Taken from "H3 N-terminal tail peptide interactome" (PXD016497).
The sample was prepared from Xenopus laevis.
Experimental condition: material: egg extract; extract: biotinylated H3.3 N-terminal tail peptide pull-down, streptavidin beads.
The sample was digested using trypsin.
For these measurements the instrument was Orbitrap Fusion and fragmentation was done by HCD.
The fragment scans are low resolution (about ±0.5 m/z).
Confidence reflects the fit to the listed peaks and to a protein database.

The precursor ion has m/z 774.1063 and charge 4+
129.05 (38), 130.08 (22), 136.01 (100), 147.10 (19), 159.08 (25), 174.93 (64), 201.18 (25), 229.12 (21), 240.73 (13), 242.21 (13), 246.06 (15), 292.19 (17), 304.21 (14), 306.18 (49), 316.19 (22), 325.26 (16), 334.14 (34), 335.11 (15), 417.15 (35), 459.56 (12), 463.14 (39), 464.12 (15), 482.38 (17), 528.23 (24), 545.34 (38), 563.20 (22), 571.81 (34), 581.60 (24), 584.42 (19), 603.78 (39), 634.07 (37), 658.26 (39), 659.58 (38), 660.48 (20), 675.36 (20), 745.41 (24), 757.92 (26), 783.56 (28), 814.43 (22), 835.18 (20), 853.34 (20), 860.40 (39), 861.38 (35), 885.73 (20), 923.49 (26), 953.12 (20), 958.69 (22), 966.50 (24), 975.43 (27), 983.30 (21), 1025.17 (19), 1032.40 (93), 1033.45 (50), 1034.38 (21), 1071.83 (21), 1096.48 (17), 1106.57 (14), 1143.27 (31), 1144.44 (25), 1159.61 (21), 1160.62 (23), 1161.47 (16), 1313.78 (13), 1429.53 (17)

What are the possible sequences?
FWEVISDEHGIDPTGSYQGDSDLQLER, near certain

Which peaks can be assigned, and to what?
174.93 is y1, 304.21 is y2, 417.15 is y3, 545.34 is y4, 658.26 is y5, 860.40 is y7, 975.43 is y8, 1032.40 is y9, 1160.62 is y10, 334.14 is b2, 463.14 is b3, 675.36 is b5, 885.73 is b16²⁺, 528.23 is y4-NH3, 306.18 is a2, 136.01 is Imm-Y, 159.08 is Imm-W, 464.12 is b3 M+1, 1033.45 is y9 M+1, 1161.47 is y10 M+1

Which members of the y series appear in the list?
y1, y2, y3, y4, y5, y7, y8, y9 and y10.

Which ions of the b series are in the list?
b2, b3, b5 and b16.

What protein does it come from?
Tubulin beta chain (tubb4b.S, Q7ZY50), residues 20 to 46.